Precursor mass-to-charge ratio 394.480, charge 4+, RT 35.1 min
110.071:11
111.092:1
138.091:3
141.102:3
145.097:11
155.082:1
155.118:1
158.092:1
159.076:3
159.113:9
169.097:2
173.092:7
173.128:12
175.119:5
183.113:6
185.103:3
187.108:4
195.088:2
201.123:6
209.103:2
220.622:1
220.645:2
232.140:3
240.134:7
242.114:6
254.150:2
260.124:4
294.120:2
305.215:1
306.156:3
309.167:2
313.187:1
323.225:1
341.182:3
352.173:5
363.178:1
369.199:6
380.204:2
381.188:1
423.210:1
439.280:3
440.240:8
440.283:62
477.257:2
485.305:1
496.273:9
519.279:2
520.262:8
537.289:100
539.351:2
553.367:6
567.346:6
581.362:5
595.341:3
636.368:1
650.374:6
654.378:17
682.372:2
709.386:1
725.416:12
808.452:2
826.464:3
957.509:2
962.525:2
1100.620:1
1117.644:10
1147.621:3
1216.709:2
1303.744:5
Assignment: (tmtpro)-VTASVYIPAHGR (98%)
Chemical formula: C65[13C]7H116N18[15N]2O19
Share of listed intensity explained: 40%
Bonds covered: 6 of 11
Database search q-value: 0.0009
Labelled peaks: 110.071: Imm-H | 158.092: y1-NH3 | 175.119: y1 | 185.103: y3^2 | 220.622: y4^2 | 232.140: y2 | 242.114: internal TAS-H2O | 260.124: internal TAS | 305.215: whole tag | 306.156: internal PAH | 352.173: y3-NH3 | 363.178: internal PAHG | 369.199: y3 | 423.210: y4-NH3 | 440.240: y4 | 520.262: y5-NH3 | 537.289: y5 | 650.374: y6

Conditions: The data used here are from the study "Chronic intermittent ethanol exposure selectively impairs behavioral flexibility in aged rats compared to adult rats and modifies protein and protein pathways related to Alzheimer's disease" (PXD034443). Species: Rattus norvegicus. Experimental condition: material: hippocampus; time: young adult (8 weeks old at start); tmt mix: ethanol gavage and water gavage rats; fraction: 11. The digestion used trypsin. Spectra were acquired on Q Exactive HF.